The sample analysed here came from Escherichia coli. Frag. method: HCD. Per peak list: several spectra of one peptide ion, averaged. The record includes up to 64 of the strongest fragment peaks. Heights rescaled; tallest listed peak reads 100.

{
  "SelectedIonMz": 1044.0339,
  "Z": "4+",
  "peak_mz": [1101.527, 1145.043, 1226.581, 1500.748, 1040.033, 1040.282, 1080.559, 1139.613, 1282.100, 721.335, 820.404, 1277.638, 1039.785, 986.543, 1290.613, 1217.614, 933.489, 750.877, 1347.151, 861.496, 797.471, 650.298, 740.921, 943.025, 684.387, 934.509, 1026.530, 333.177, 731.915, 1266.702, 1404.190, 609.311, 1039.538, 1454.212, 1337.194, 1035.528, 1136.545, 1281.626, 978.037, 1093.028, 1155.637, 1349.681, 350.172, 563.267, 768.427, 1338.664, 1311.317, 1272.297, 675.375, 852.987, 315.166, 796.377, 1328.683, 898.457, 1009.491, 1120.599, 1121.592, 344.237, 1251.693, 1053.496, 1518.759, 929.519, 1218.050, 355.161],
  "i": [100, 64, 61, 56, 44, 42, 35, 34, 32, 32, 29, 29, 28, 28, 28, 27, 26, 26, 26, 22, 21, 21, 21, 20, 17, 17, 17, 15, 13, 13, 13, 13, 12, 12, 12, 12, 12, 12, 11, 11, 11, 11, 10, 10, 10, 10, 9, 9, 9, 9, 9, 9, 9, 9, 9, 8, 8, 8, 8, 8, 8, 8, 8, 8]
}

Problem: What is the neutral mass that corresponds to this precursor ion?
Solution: It comes to 4172.106 Da, via (m/z − 1.00728) × 4.

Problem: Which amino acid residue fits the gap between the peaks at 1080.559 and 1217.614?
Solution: Gap 137.055: histidine (H), residue mass 137.059.

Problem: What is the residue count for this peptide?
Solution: 37 residues long.

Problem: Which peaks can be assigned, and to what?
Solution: y3 +EGK 333.177, y5 +TE 563.267, y6 +S 650.298, y7 +A 721.335, y8 +V 820.404, y9 +I 933.489, y10 +F 1080.559, y11 +H 1217.614, y11++ 609.311, y13 +PW 1500.748, y13++ 750.877, y18++ 1009.491, y20++ +PS 1101.527, y21++ +S 1145.043, y22++ +Y 1226.581, y23++ +Q 1290.613, y24++ +L 1347.151, y26++ +TL 1454.212, y34+++ 1277.638, y35+++ +T 1311.317, b7 768.427, b11 1266.702, b12++ +T 684.387, b13++ +L 740.921, b14++ +L 797.471, b15++ +Q 861.496, b16++ +Y 943.025, b17++ +S 986.543, b24++ 1337.194, y3-H2O 315.166, y22-NH3++ 1218.050, y23-NH3++ 1282.100, b10-H2O 1120.599, b10-NH3 1121.592, b12-H2O++ 675.375, b13-H2O++ 731.915, b15-NH3++ 852.987, b16-NH3++ 934.509, b17-NH3++ 978.037, b24-NH3++ 1328.683, parent-H2O++++ 1039.538, parent-NH3++++ 1039.785, int PEQ 355.161, parent-NH3++++ iso1 1040.033, parent-NH3++++ iso2 1040.282

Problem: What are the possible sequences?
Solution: KLTPEQAEQIKTLLQYSPSSTNSQPWHFIVASTEEGK 0.99

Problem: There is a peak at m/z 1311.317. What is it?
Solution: The ion at m/z 1311.317 is y35+++, corresponding to the last 35 residues (TPEQAEQIKTLLQYSPSSTNSQPWHFIVASTEEGK), charge 3+.